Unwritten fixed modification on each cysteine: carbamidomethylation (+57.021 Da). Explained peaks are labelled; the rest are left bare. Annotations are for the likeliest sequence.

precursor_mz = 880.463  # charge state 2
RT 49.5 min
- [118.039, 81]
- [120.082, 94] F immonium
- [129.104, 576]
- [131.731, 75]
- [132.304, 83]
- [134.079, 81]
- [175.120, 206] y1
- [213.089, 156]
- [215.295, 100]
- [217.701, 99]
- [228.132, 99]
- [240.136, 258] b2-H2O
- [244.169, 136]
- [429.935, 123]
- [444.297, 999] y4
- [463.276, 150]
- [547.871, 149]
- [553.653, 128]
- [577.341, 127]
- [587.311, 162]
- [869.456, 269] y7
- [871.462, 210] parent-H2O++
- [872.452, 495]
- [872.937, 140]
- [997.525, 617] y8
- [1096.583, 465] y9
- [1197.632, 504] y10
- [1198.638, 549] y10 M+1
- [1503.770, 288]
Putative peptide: KEGTFTVQFYDGVIR [fairly confident]
Monoisotopic mass: 1758.8941 Da; From protein: PHD finger protein 20-like protein 1 (PHF20L1, A8MW92); Location: 112-126; Species: Homo sapiens; Neutral mass: 1758.911 Da; Order not fixed by the main ion series: K1-F5, F9-D11, G12-I14

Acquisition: The sample was obtained from Homo sapiens. Peptide fragmentation: HCD.